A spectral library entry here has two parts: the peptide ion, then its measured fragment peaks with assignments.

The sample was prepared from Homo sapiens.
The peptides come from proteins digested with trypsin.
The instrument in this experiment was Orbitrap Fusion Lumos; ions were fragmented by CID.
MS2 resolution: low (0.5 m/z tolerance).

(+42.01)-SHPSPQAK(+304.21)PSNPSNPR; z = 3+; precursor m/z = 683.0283
[
Masse 249.12 Int. 5
Masse 267.12 Int. 10 b_2
Masse 365.36 Int. 2
Masse 408.52 Int. 2
Masse 433.25 Int. 4
Masse 451.21 Int. 5 b_4
Masse 457.37 Int. 4
Masse 523.21 Int. 2
Masse 533.17 Int. 5
Masse 570.34 Int. 6 y_5
Masse 576.65 Int. 2
Masse 577.92 Int. 2
Masse 581.37 Int. 2
Masse 584.12 Int. 2
Masse 588.85 Int. 3
Masse 590.41 Int. 29 b_8++
Masse 591.59 Int. 2
Masse 594.36 Int. 18 y_14+++
Masse 595.34 Int. 3
Masse 597.02 Int. 3
Masse 601.75 Int. 2
Masse 603.12 Int. 3
Masse 604.04 Int. 3
Masse 605.86 Int. 2
Masse 609.06 Int. 3
Masse 610.21 Int. 4
Masse 611.12 Int. 2
Masse 612.09 Int. 2
Masse 613.29 Int. 2
Masse 615.22 Int. 2
Masse 616.89 Int. 2
Masse 618.96 Int. 2
Masse 619.95 Int. 2
Masse 621.13 Int. 4
Masse 623.07 Int. 3
Masse 624.52 Int. 3
Masse 625.58 Int. 3
Masse 627.04 Int. 3
Masse 628.10 Int. 2
Masse 629.21 Int. 5
Masse 630.15 Int. 3
Masse 633.36 Int. 2
Masse 634.09 Int. 9
Masse 635.17 Int. 4
Masse 636.27 Int. 2
Masse 637.10 Int. 5
Masse 638.22 Int. 5
Masse 639.00 Int. 5
Masse 640.12 Int. 12 y_15+++
Masse 641.13 Int. 2
Masse 642.05 Int. 3
Masse 643.13 Int. 6
Masse 643.91 Int. 2
Masse 644.94 Int. 4
Masse 646.31 Int. 4
Masse 647.13 Int. 3
Masse 648.06 Int. 2
Masse 649.31 Int. 2
Masse 650.18 Int. 4
Masse 650.99 Int. 10 y_9++
Masse 652.10 Int. 10
Masse 653.06 Int. 5
Masse 655.10 Int. 2
Masse 656.09 Int. 6
Masse 658.90 Int. 4
Masse 659.99 Int. 8
Masse 661.20 Int. 8
Masse 662.51 Int. 5
Masse 665.07 Int. 44
Masse 666.08 Int. 3
Masse 666.71 Int. 2
Masse 667.32 Int. 7
Masse 668.18 Int. 3
Masse 671.18 Int. 10
Masse 674.10 Int. 31
Masse 675.40 Int. 2
Masse 677.05 Int. 10 prec-H2O+++
Masse 692.05 Int. 11
Masse 700.82 Int. 8
Masse 718.90 Int. 2
Masse 729.52 Int. 2
Masse 730.40 Int. 2
Masse 739.59 Int. 4
Masse 799.11 Int. 38 y_12++
Masse 842.70 Int. 10 y_13++
Masse 844.91 Int. 2
Masse 847.70 Int. 2
Masse 868.44 Int. 22 y_8
Masse 869.43 Int. 7 y_8 M+1
Masse 879.67 Int. 4
Masse 881.84 Int. 2
Masse 882.54 Int. 4
Masse 888.58 Int. 6
Masse 891.13 Int. 100 y_14++
Masse 892.28 Int. 3
Masse 913.55 Int. 3
Masse 943.71 Int. 4
Masse 944.64 Int. 4
Masse 945.75 Int. 5
Masse 946.90 Int. 3
]
Confidence in the match: 95%

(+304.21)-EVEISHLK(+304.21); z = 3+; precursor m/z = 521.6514
[
Masse 197.23 Int. 2
Masse 223.12 Int. 2
Masse 251.16 Int. 3
Masse 300.14 Int. 2
Masse 305.19 Int. 2
Masse 321.18 Int. 3
Masse 336.36 Int. 2
Masse 338.33 Int. 2
Masse 351.30 Int. 22 y_3++
Masse 358.37 Int. 3
Masse 361.61 Int. 2
Masse 364.49 Int. 2
Masse 373.57 Int. 7
Masse 377.33 Int. 2
Masse 387.52 Int. 2
Masse 388.24 Int. 7
Masse 394.82 Int. 15 y_4++
Masse 407.99 Int. 2
Masse 410.66 Int. 2
Masse 416.89 Int. 2
Masse 422.73 Int. 2
Masse 425.96 Int. 2
Masse 428.52 Int. 2
Masse 431.96 Int. 5
Masse 433.68 Int. 2
Masse 434.35 Int. 5
Masse 441.88 Int. 2
Masse 444.77 Int. 2
Masse 450.38 Int. 6
Masse 451.38 Int. 100 y_1 or y_5++
Masse 452.38 Int. 11
Masse 457.11 Int. 2
Masse 460.17 Int. 2
Masse 467.49 Int. 2
Masse 468.44 Int. 3
Masse 469.35 Int. 3
Masse 470.08 Int. 2
Masse 477.51 Int. 3
Masse 482.08 Int. 3
Masse 484.01 Int. 2
Masse 485.08 Int. 3
Masse 486.26 Int. 11
Masse 486.95 Int. 3
Masse 491.27 Int. 33 b_6-H2O++
Masse 491.95 Int. 11
Masse 493.19 Int. 4
Masse 495.26 Int. 8
Masse 497.46 Int. 4
Masse 499.44 Int. 3
Masse 500.46 Int. 45 b_6++
Masse 501.37 Int. 4
Masse 503.27 Int. 7
Masse 504.12 Int. 6
Masse 505.92 Int. 6
Masse 507.03 Int. 14 y_6-H2O++
Masse 508.00 Int. 2
Masse 509.77 Int. 13
Masse 510.45 Int. 2
Masse 511.26 Int. 6
Masse 512.21 Int. 5
Masse 512.91 Int. 25
Masse 515.77 Int. 43
Masse 516.79 Int. 2
Masse 528.77 Int. 3
Masse 532.19 Int. 2
Masse 533.51 Int. 3
Masse 543.02 Int. 8
Masse 544.08 Int. 4
Masse 548.17 Int. 8
Masse 556.01 Int. 6
Masse 556.94 Int. 47 b_7++
Masse 557.96 Int. 2
Masse 559.97 Int. 2
Masse 563.40 Int. 2
Masse 564.39 Int. 46 y_2
Masse 565.56 Int. 13
Masse 595.90 Int. 2
Masse 662.39 Int. 15 b_3
Masse 663.29 Int. 2 b_3 M+1
Masse 667.48 Int. 2
Masse 678.21 Int. 2
Masse 693.73 Int. 3
Masse 694.54 Int. 2
Masse 701.62 Int. 21 y_3
Masse 702.57 Int. 16
Masse 703.65 Int. 22
Masse 704.84 Int. 9
Masse 712.24 Int. 2
Masse 716.04 Int. 2
Masse 719.46 Int. 2
Masse 722.15 Int. 4
Masse 743.41 Int. 2
Masse 775.45 Int. 13 b_4
Masse 776.45 Int. 3 b_4 M+1
Masse 788.62 Int. 3
Masse 818.42 Int. 5
Masse 844.46 Int. 7
Masse 845.51 Int. 3
Masse 862.47 Int. 17 b_5
Masse 863.45 Int. 7 b_5 M+1
]
Confidence in the match: 99%

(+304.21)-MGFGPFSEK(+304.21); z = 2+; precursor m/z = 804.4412
[
Masse 305.17 Int. 16
Masse 388.33 Int. 14
Masse 418.84 Int. 18
Masse 436.28 Int. 46 b_1
Masse 451.34 Int. 61 y_1
Masse 452.35 Int. 16 y_1 M+1
Masse 466.84 Int. 16
Masse 505.10 Int. 18
Masse 545.69 Int. 16
Masse 564.27 Int. 11
Masse 606.38 Int. 11
Masse 612.22 Int. 12
Masse 619.21 Int. 97
Masse 619.95 Int. 18
Masse 633.47 Int. 20
Masse 637.43 Int. 11
Masse 640.35 Int. 32 b_3
Masse 663.52 Int. 16
Masse 667.43 Int. 24 y_3
Masse 677.91 Int. 16
Masse 688.44 Int. 14
Masse 690.93 Int. 23
Masse 697.34 Int. 28 b_4
Masse 701.87 Int. 14
Masse 706.23 Int. 11
Masse 712.61 Int. 13
Masse 715.65 Int. 12
Masse 717.52 Int. 10
Masse 718.65 Int. 29
Masse 721.71 Int. 13
Masse 734.49 Int. 64
Masse 735.61 Int. 30
Masse 736.57 Int. 13
Masse 743.47 Int. 14
Masse 758.00 Int. 20
Masse 760.50 Int. 23
Masse 761.73 Int. 13
Masse 768.08 Int. 12
Masse 769.04 Int. 11
Masse 771.31 Int. 15
Masse 773.01 Int. 12
Masse 776.53 Int. 12
Masse 782.37 Int. 26
Masse 783.55 Int. 22
Masse 786.58 Int. 55
Masse 787.42 Int. 22
Masse 788.76 Int. 21
Masse 792.74 Int. 14
Masse 795.53 Int. 98 prec-H2O++
Masse 798.07 Int. 19
Masse 828.29 Int. 11
Masse 835.91 Int. 15
Masse 838.85 Int. 67
Masse 839.64 Int. 15
Masse 853.31 Int. 17
Masse 861.68 Int. 17
Masse 873.47 Int. 13
Masse 877.15 Int. 11
Masse 889.61 Int. 15
Masse 911.43 Int. 51 y_5
Masse 912.62 Int. 11 y_5 M+1
Masse 921.60 Int. 16
Masse 964.90 Int. 12
Masse 965.52 Int. 23
Masse 966.54 Int. 13
Masse 967.29 Int. 14
Masse 968.43 Int. 41 y_6
Masse 969.35 Int. 19 y_6 M+1
Masse 974.63 Int. 11
Masse 985.43 Int. 12
Masse 1004.52 Int. 18
Masse 1013.54 Int. 11
Masse 1028.44 Int. 11 b_7
Masse 1058.55 Int. 12
Masse 1076.04 Int. 16
Masse 1090.23 Int. 20
Masse 1091.44 Int. 21
Masse 1108.43 Int. 11
Masse 1115.43 Int. 13
Masse 1125.34 Int. 20
Masse 1126.60 Int. 100
Masse 1127.83 Int. 35
Masse 1129.10 Int. 31
Masse 1157.60 Int. 40 b_8
Masse 1172.59 Int. 60 y_8
Masse 1173.64 Int. 41 y_8 M+1
Masse 1174.65 Int. 34
Masse 1175.58 Int. 44
Masse 1176.87 Int. 11
Masse 1303.75 Int. 16
Masse 1375.69 Int. 15
Masse 1378.61 Int. 13
Masse 1446.68 Int. 68
Masse 1447.62 Int. 78
Masse 1448.65 Int. 47
Masse 1449.65 Int. 23
Masse 1450.83 Int. 78
Masse 1451.77 Int. 54
Masse 1453.61 Int. 27
Masse 1454.77 Int. 11
]
Confidence in the match: 99%

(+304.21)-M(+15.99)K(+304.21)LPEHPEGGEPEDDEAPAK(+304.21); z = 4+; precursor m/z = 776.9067
[
Masse 310.09 Int. 14 y_3++
Masse 345.65 Int. 5
Masse 357.45 Int. 2
Masse 421.60 Int. 2
Masse 434.84 Int. 3
Masse 444.06 Int. 2
Masse 451.35 Int. 10 y_1
Masse 467.12 Int. 3
Masse 476.42 Int. 5
Masse 485.41 Int. 5
Masse 491.30 Int. 2
Masse 501.32 Int. 2
Masse 503.20 Int. 3
Masse 504.28 Int. 3
Masse 522.33 Int. 6 y_2
Masse 556.29 Int. 2
Masse 560.23 Int. 14
Masse 561.19 Int. 2
Masse 564.56 Int. 3
Masse 595.41 Int. 3
Masse 611.02 Int. 2
Masse 617.52 Int. 2
Masse 618.28 Int. 2
Masse 619.39 Int. 51 y_3
Masse 620.39 Int. 13 y_3 M+1
Masse 622.13 Int. 7
Masse 622.99 Int. 3
Masse 627.32 Int. 3
Masse 633.09 Int. 2
Masse 638.23 Int. 5
Masse 641.04 Int. 5
Masse 654.34 Int. 2
Masse 659.27 Int. 4
Masse 660.37 Int. 3
Masse 664.62 Int. 2
Masse 679.47 Int. 2
Masse 681.06 Int. 2
Masse 682.12 Int. 5
Masse 685.24 Int. 2
Masse 690.45 Int. 7 y_4
Masse 691.41 Int. 2 y_4 M+1
Masse 727.84 Int. 2
Masse 731.79 Int. 3
Masse 748.27 Int. 2
Masse 754.34 Int. 4
Masse 755.80 Int. 6
Masse 758.50 Int. 3
Masse 759.54 Int. 3
Masse 761.84 Int. 2
Masse 762.70 Int. 8 b_15+++
Masse 763.52 Int. 2
Masse 765.23 Int. 10
Masse 766.64 Int. 2
Masse 767.99 Int. 7
Masse 784.56 Int. 2
Masse 805.98 Int. 27 b_16+++
Masse 807.83 Int. 6
Masse 819.58 Int. 3 y_5
Masse 822.37 Int. 2
Masse 823.59 Int. 3
Masse 829.52 Int. 100 b_17+++
Masse 830.82 Int. 4
Masse 835.48 Int. 7
Masse 841.65 Int. 2
Masse 861.74 Int. 3
Masse 876.26 Int. 5
Masse 884.02 Int. 2
Masse 885.04 Int. 9 y_19+++ or b_19+++
Masse 885.77 Int. 6
Masse 913.91 Int. 5
Masse 915.49 Int. 4 b_11++
Masse 916.75 Int. 3
Masse 976.42 Int. 4
Masse 977.43 Int. 3
Masse 994.40 Int. 5
Masse 1007.49 Int. 2
Masse 1011.48 Int. 2
Masse 1018.02 Int. 3
Masse 1029.16 Int. 3
Masse 1042.17 Int. 4
Masse 1049.72 Int. 2
Masse 1051.48 Int. 2
Masse 1068.36 Int. 4
Masse 1069.55 Int. 2
Masse 1077.47 Int. 3
Masse 1085.19 Int. 4
Masse 1086.29 Int. 3
Masse 1094.40 Int. 5
Masse 1155.58 Int. 2
Masse 1207.60 Int. 5
Masse 1208.56 Int. 2
Masse 1243.77 Int. 35 b_17++
Masse 1244.78 Int. 10
Masse 1250.68 Int. 2
Masse 1280.68 Int. 2
Masse 1306.68 Int. 2
Masse 1342.70 Int. 2
Masse 1391.60 Int. 2
Masse 1392.75 Int. 3
Masse 1460.85 Int. 2
]
Confidence in the match: 90%
Not ruled out: (+304.21)-MK(+304.21)LPEH(+15.99)PEGGEPEDDEAPAK(+304.21), 5%

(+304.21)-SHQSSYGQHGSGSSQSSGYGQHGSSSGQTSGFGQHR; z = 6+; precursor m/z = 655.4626
[
Masse 329.27 Int. 11 b_3++
Masse 351.36 Int. 5
Masse 394.80 Int. 6
Masse 439.90 Int. 6
Masse 445.37 Int. 5
Masse 458.64 Int. 10
Masse 487.84 Int. 5
Masse 497.28 Int. 14 y_4
Masse 498.23 Int. 5 y_4 M+1
Masse 510.66 Int. 5
Masse 529.35 Int. 18 b_2
Masse 530.30 Int. 6 b_2 M+1
Masse 558.60 Int. 4
Masse 564.57 Int. 6
Masse 570.29 Int. 5
Masse 576.08 Int. 5
Masse 577.93 Int. 6
Masse 579.37 Int. 5
Masse 581.85 Int. 5
Masse 583.20 Int. 4
Masse 588.70 Int. 6
Masse 590.42 Int. 13 b_8++
Masse 594.20 Int. 7
Masse 595.13 Int. 5
Masse 595.98 Int. 6
Masse 600.63 Int. 5
Masse 601.72 Int. 13
Masse 603.12 Int. 25
Masse 607.50 Int. 9
Masse 610.07 Int. 6
Masse 611.21 Int. 7
Masse 612.00 Int. 4
Masse 614.85 Int. 4
Masse 615.99 Int. 8
Masse 616.91 Int. 6
Masse 618.08 Int. 9
Masse 619.78 Int. 7
Masse 623.70 Int. 8
Masse 624.85 Int. 21 y_12++
Masse 625.62 Int. 11
Masse 626.68 Int. 8
Masse 628.98 Int. 14
Masse 630.48 Int. 11
Masse 631.43 Int. 5
Masse 632.91 Int. 14
Masse 633.88 Int. 9
Masse 635.01 Int. 12
Masse 636.40 Int. 17
Masse 637.86 Int. 61
Masse 639.37 Int. 6
Masse 640.54 Int. 7
Masse 641.66 Int. 4
Masse 642.51 Int. 7
Masse 644.07 Int. 18
Masse 645.04 Int. 7
Masse 645.74 Int. 6
Masse 646.82 Int. 100
Masse 647.87 Int. 6
Masse 649.66 Int. 19
Masse 661.74 Int. 4
Masse 664.81 Int. 25
Masse 673.83 Int. 27
Masse 674.92 Int. 10
Masse 677.36 Int. 10
Masse 678.58 Int. 7
Masse 684.85 Int. 5
Masse 688.39 Int. 9
Masse 696.75 Int. 4
Masse 697.59 Int. 8
Masse 701.35 Int. 22 y_6
Masse 702.39 Int. 8 y_6 M+1
Masse 703.95 Int. 15 y_21+++
Masse 723.73 Int. 7
Masse 724.57 Int. 5
Masse 734.82 Int. 5
Masse 740.66 Int. 5
Masse 746.38 Int. 4
Masse 747.42 Int. 4
Masse 760.60 Int. 6
Masse 765.05 Int. 5
Masse 775.38 Int. 9
Masse 781.72 Int. 5
Masse 788.39 Int. 10 y_7
Masse 789.36 Int. 5 y_7 M+1
Masse 797.19 Int. 13
Masse 805.39 Int. 4
Masse 814.28 Int. 6
Masse 814.96 Int. 8
Masse 817.75 Int. 6
Masse 818.98 Int. 25
Masse 823.82 Int. 7
Masse 837.99 Int. 5
Masse 841.78 Int. 5
Masse 846.49 Int. 11
Masse 851.15 Int. 5
Masse 852.61 Int. 10 y_26+++
Masse 871.35 Int. 7
Masse 872.01 Int. 9
Masse 917.36 Int. 5
Masse 1014.03 Int. 5
]
Confidence in the match: 99%